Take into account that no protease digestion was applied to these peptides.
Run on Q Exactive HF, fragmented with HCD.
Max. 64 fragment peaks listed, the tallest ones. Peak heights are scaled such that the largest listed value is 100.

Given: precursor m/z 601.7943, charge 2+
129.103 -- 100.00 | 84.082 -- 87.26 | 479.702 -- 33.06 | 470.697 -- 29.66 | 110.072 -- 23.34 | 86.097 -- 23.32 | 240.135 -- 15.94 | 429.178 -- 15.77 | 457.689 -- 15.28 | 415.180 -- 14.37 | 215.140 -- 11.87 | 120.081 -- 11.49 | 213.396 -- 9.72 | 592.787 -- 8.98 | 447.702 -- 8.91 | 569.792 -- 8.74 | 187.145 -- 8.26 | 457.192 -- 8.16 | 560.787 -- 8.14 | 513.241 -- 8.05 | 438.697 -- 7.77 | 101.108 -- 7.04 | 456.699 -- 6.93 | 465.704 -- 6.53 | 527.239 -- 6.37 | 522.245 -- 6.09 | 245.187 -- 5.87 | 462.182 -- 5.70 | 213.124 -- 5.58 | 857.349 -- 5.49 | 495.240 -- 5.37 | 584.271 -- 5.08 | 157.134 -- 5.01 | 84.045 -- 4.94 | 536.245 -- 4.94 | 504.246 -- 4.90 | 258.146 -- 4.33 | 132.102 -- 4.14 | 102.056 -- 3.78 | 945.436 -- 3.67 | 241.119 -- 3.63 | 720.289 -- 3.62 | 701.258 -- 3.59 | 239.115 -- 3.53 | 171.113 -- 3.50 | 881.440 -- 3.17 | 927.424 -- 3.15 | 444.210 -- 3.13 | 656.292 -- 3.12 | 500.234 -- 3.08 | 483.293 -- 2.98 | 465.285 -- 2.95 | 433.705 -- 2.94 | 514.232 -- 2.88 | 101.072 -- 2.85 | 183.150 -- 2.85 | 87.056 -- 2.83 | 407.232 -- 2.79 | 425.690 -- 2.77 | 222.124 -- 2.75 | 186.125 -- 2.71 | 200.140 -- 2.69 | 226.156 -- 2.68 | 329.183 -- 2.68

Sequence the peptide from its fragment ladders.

Since the precursor at m/z 601.7943 has charge 2+, its neutral mass is 1201.574 Da.

y ladder, read from the C-terminal end, beginning with water plus a proton (19.018):
y1 132.102: +113.084 = L/I
y2 245.187: +113.085 = L/I
y4 483.293: +238.106 = a gap that could be H + T
y ion 945.436: +462.143 = an unassigned stretch
Beyond the last y ion, up to the whole peptide (MH+): 257.15 = a gap that could be E + K, or R + T

The b ladder begins at 1.007 (a proton) and is read from the N-terminus:
b2 258.146: +257.139 = a gap that could be E + K, or R + T
b3 329.183: +71.037 = A
b4 444.210: +115.027 = D
b6 720.289: +276.079 = a gap that could be E + M(+15.99)
b7 857.349: +137.060 = H
Step from the final b ion to the whole peptide (MH+ - H2O): 327.22 = an unassigned stretch

Between the cleavages of b 857.349 and y 245.187, by the precursor mass: 101.05 = T

Sequence with mass gaps: <257.139>AD<276.079>HTLL. L stands for leucine or isoleucine, which have the same mass.

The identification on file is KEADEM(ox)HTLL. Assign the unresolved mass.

257.139 = KE (calculated 257.138)
276.079 = EM(ox) (calculated 276.078)
Peptide mass: 1201.565 Da (calculated).

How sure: secure
Peak labels: 132.102 is y(1); 245.187 is y(2); 483.293 is y(4); 945.436 is y(8); 258.146 is b(2); 329.183 is b(3); 444.210 is b(4); 720.289 is b(6); 857.349 is b(7); 429.178 is b(7)(2+); 479.702 is b(8)(2+); 536.245 is b(9)(2+); 465.285 is y(4)-H2O; 881.440 is y(8)-CH4SO; 927.424 is y(8)-H2O; 240.135 is b(2)-H2O; 241.119 is b(2)-NH3; 656.292 is b(6)-CH4SO; 470.697 is b(8)-H2O(2+); 527.239 is b(9)-H2O(2+); 101.108 is a(1); 569.792 is precursor-CH4SO(2+); 592.787 is precursor-H2O(2+); 84.045 is imm. E-H2O; 84.082 is imm. K-NH3; 86.097 is imm. L/I; 102.056 is imm. E; 110.072 is imm. H